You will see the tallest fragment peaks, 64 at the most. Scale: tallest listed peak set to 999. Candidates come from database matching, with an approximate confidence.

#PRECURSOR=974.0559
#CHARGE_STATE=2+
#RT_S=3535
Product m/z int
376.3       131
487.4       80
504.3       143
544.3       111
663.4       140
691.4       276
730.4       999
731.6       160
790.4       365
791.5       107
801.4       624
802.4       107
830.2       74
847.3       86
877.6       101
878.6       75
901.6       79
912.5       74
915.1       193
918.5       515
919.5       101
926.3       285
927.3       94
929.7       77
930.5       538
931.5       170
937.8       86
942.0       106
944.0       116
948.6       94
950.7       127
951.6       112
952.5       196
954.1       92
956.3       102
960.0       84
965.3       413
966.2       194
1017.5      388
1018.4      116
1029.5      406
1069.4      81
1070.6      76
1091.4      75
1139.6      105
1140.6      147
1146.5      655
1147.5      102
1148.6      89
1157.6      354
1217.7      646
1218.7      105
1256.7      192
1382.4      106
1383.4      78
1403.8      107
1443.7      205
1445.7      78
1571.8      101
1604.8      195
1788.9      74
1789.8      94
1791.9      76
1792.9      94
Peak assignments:
376.3  y1 +K(tmt)
504.3  y2 +Q
730.4  y4 +PE
801.4  y5 +A
930.5  y6 +E
1029.5  y7 +V
1157.6  y8 +Q
1256.7  y9 +V
1403.8  y10 +F
1604.8  y12 +NS
544.3  b3 +(tmt)-LNS
691.4  b4 +F
790.4  b5 +V
918.5  b6 +Q
1017.5  b7 +V
1146.5  b8 +E
1217.7  b9 +A
1443.7  b11 +PE
1571.8  b12 +Q
487.4  y2-17
912.5  y6-18
1139.6  y8-18
1140.6  y8-17
901.6  b6-17
663.4  a4
965.3  prec-18^2+
731.6  y4 isotope
791.5  b5 isotope
802.4  y5 isotope
919.5  b6 isotope
931.5  y6 isotope
1018.4  b7 isotope
1147.5  b8 isotope
1218.7  b9 isotope
Sequence: (tmt)-LNSFVQVEAPEQK(tmt)
Confidence: 99%
Molecular formula: C82[13C]8H145N19[15N]2O26
Monoisotopic mass: 1946.0879 Da
Precursor mass error: +4.8 ppm
Share of listed intensity explained: 74%
Bonds covered: 10 of 12
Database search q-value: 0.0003
Neutral mass: 1946.097 Da
Residues the ladder does not order: N2-S3, P10-E11

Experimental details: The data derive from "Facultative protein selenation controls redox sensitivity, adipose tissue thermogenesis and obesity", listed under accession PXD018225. Sample origin: Mus musculus. enzyme=trypsin. Mass spectrometer: LTQ Orbitrap Velos. Fragmentation method: CID. The fragment scans are low resolution (about ±0.5 m/z).